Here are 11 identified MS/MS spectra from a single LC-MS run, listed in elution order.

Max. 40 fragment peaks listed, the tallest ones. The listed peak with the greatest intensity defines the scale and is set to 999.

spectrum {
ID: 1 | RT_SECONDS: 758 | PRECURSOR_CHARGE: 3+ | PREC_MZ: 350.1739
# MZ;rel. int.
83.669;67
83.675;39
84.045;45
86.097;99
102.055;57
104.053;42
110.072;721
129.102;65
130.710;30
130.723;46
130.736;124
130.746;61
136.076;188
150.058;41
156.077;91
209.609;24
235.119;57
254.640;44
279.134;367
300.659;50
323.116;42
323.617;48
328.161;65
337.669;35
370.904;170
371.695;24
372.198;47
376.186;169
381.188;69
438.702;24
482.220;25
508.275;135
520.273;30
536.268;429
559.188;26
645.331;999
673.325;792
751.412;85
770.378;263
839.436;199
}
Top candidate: GGRQHHPPY, probability 90%
Explained peaks: 279.134 -> y2 +PY | 376.186 -> y3 +P | 536.268 -> b5 | 673.325 -> b6 +H | 770.378 -> b7 +P | 328.161 -> b6-H2O²⁺ | 508.275 -> a5 | 645.331 -> a6 | 235.119 -> int(HP) | 84.045 -> Imm-Q-NH3 | 110.072 -> Imm-H | 136.076 -> Imm-Y

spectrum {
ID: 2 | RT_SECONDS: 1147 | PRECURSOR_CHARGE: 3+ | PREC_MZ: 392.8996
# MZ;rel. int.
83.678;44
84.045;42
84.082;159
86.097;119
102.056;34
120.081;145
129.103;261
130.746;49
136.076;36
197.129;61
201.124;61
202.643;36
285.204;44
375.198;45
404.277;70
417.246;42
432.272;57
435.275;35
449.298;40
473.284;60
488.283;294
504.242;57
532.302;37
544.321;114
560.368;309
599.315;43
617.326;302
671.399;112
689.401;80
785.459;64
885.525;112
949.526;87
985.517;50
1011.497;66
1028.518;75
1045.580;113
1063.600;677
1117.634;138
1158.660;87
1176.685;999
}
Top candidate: RKFKEAERL, probability 99%
Explained peaks: 417.246 -> y3 +ERL | 488.283 -> y4 +A | 617.326 -> y5 +E | 285.204 -> b2 +RK | 432.272 -> b3 +F | 560.368 -> b4 +K | 599.315 -> y5-H2O | 671.399 -> b5-H2O | 404.277 -> a3 | 1176.685 -> precursor | 84.045 -> Imm-E-H2O | 84.082 -> Imm-K-NH3 | 86.097 -> Imm-L/I | 102.056 -> Imm-E | 120.081 -> Imm-F

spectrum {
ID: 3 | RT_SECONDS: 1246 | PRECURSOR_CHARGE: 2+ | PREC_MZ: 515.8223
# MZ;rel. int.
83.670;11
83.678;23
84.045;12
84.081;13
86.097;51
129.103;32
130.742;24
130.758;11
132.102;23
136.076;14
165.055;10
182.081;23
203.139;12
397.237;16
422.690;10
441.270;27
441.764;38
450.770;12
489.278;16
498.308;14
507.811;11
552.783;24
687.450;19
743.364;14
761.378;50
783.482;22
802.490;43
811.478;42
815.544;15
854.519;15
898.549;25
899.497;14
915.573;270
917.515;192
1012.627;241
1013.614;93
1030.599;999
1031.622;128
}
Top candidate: QSKSRKIAI, probability 90%
Explained peaks: 132.102 -> y1 +I | 203.139 -> y2 +A | 687.450 -> y6 | 815.544 -> y7 +K | 811.478 -> b7-NH3 | 441.270 -> b8-H2O²⁺ | 441.764 -> b8-NH3²⁺ | 84.045 -> Imm-Q-NH3 | 84.081 -> Imm-K-NH3 | 86.097 -> Imm-L/I

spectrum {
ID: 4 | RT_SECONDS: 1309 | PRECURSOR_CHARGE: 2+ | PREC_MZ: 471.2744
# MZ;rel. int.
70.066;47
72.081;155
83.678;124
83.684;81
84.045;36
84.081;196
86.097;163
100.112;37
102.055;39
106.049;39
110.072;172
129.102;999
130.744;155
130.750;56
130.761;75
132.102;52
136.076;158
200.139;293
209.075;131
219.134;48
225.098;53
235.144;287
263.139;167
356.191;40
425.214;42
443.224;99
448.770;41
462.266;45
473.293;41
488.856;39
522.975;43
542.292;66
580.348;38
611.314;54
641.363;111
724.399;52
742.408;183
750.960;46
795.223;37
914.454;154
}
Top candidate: AKTVVSHSL, probability 99%
Explained peaks: 132.102 -> y1 +L | 219.134 -> y2 +S | 356.191 -> y3 +H | 443.224 -> y4 +S | 542.292 -> y5 +V | 641.363 -> y6 +V | 742.408 -> y7 +T | 200.139 -> b2 +AK | 425.214 -> y4-H2O | 724.399 -> y7-H2O | 462.266 -> precursor-H2O²⁺ | 72.081 -> Imm-V | 84.081 -> Imm-K-NH3 | 86.097 -> Imm-L/I | 110.072 -> Imm-H

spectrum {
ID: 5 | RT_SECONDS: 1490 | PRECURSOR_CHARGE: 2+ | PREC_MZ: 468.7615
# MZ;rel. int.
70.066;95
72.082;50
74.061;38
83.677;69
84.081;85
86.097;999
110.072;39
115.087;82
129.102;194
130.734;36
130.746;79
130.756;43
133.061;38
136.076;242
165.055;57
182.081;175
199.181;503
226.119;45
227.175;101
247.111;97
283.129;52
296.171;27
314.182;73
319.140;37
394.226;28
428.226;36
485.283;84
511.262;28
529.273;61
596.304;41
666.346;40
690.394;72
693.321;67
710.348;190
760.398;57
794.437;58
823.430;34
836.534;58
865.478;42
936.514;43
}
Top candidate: LLNKANTY, probability 99%
Explained peaks: 182.081 -> y1 +Y | 283.129 -> y2 +T | 596.304 -> y5 +KAN | 710.348 -> y6 +N | 823.430 -> y7 +L | 227.175 -> b2 +LL | 693.321 -> y6-NH3 | 199.181 -> a2 | 936.514 -> precursor | 314.182 -> int(NKA) | 428.226 -> int(NKAN) | 74.061 -> Imm-T | 84.081 -> Imm-K-NH3 | 86.097 -> Imm-L/I | 136.076 -> Imm-Y

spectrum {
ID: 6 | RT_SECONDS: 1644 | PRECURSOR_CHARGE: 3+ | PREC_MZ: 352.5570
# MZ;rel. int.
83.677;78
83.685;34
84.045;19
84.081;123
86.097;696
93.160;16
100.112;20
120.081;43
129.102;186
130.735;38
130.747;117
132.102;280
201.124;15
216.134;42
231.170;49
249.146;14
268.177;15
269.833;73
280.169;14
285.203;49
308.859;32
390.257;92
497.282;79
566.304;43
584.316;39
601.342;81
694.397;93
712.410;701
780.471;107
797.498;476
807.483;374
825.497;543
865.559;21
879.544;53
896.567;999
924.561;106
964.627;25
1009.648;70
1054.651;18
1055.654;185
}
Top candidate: RKPDSKIVL, probability 99%
Explained peaks: 132.102 -> y1 +L | 231.170 -> y2 +V | 285.203 -> b2 +RK | 497.282 -> b4 +PD | 249.146 -> b4²⁺ | 584.316 -> b5 +S | 712.410 -> b6 +K | 825.497 -> b7 +I | 924.561 -> b8 +V | 268.177 -> b2-NH3 | 566.304 -> b5-H2O | 694.397 -> b6-H2O | 807.483 -> b7-H2O | 797.498 -> a7 | 896.567 -> a8 | 1055.654 -> precursor | 216.134 -> int(SK) | 84.081 -> Imm-K-NH3 | 86.097 -> Imm-L/I

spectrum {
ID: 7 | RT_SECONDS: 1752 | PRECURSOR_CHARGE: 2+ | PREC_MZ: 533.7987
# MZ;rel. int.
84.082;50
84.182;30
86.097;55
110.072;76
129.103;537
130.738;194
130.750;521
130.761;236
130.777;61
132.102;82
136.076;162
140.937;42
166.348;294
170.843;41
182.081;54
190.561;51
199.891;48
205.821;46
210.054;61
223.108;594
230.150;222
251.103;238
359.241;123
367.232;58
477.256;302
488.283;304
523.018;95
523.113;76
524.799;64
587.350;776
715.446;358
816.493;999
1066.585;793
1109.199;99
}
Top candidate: SYTKVEARL, probability 99%
Explained peaks: 132.102 -> y1 +L | 359.241 -> y3 +AR | 488.283 -> y4 +E | 587.350 -> y5 +V | 715.446 -> y6 +K | 816.493 -> y7 +T | 251.103 -> b2 +SY | 223.108 -> a2 | 1066.585 -> precursor | 230.150 -> int(TK) | 84.082 -> Imm-K-NH3 | 86.097 -> Imm-L/I | 136.076 -> Imm-Y

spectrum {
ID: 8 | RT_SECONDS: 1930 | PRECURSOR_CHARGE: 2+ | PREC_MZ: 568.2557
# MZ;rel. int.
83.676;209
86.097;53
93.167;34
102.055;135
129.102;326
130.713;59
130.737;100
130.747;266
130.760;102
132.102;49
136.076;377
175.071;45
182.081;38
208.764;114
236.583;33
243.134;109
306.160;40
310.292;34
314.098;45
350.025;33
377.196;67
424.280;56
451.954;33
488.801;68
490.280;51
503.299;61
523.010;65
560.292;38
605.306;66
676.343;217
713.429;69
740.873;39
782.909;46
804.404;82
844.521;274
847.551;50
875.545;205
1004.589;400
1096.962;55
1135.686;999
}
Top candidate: DSEQADIARM, probability 90%
Explained peaks: 306.160 -> y2 +RM | 377.196 -> y3 +A | 490.280 -> y4 +I | 605.306 -> y5 +D | 676.343 -> y6 +A | 804.404 -> y7 +Q | 314.098 -> b3-H2O | 175.071 -> a2 | 86.097 -> Imm-L/I | 102.055 -> Imm-E

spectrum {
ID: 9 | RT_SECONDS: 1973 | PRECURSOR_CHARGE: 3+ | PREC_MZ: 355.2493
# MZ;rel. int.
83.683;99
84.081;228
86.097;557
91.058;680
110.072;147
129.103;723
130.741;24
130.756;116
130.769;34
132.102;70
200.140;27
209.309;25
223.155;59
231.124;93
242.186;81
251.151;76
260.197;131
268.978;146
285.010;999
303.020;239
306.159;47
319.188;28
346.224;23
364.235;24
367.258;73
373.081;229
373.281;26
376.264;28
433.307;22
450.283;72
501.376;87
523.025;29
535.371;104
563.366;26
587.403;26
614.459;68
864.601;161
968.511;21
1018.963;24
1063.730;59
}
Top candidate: AKHLIKIKL, probability 99%
Explained peaks: 132.102 -> y1 +L | 260.197 -> y2 +K | 373.281 -> y3 +I | 501.376 -> y4 +K | 614.459 -> y5 +I | 864.601 -> y7 +HL | 200.140 -> b2 +AK | 450.283 -> b4 +HL | 563.366 -> b5 +I | 242.186 -> y2-H2O | 319.188 -> b3-H2O | 535.371 -> a5 | 1063.730 -> precursor | 364.235 -> int(HLI) | 84.081 -> Imm-K-NH3 | 86.097 -> Imm-L/I | 110.072 -> Imm-H

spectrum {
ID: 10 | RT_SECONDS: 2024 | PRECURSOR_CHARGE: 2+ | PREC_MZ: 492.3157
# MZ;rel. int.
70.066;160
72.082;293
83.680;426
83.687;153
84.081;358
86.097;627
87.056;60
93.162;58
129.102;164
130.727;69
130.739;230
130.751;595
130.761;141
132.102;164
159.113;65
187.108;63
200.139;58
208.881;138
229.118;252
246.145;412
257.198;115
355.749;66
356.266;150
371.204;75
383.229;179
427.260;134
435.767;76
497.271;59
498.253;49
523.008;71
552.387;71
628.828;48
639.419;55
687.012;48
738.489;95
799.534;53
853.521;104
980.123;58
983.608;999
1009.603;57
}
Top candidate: KKVPVSVNL, probability 99%
Explained peaks: 132.102 -> y1 +L | 246.145 -> y2 +N | 257.198 -> b2 +KK | 356.266 -> b3 +V | 552.387 -> b5 +PV | 639.419 -> b6 +S | 738.489 -> b7 +V | 229.118 -> y2-NH3 | 383.229 -> int(VPVS) | 497.271 -> int(PVSVN) | 70.066 -> Imm-P | 72.082 -> Imm-V | 84.081 -> Imm-K-NH3 | 86.097 -> Imm-L/I | 87.056 -> Imm-N

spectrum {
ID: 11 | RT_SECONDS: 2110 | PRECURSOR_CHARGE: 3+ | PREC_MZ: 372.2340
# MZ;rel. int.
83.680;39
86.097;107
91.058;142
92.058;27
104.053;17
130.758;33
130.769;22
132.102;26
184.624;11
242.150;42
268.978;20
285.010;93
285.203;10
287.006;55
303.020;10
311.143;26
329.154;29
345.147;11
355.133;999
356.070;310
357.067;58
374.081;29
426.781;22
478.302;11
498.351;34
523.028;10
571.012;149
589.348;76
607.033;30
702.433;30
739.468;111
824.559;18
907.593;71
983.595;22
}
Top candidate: RKQLGRIML, probability 99%
Explained peaks: 132.102 -> y1 +L | 589.348 -> y5 | 702.433 -> y6 +L | 285.203 -> b2 +RK | 739.468 -> b6 | 426.781 -> b7²⁺ +I | 983.595 -> b8 +M | 86.097 -> Imm-L/I | 104.053 -> Imm-M

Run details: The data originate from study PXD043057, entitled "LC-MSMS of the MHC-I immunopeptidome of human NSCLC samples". Origin (species): Homo sapiens. The sample: material: lung tumor tissue; clinical group: non-small cell lung carcinoma; extract: MHC class I immunoprecipitation (W6/32), eluted peptides. Peptides analyzed as is, no protease digest. Data were collected on orbitrap.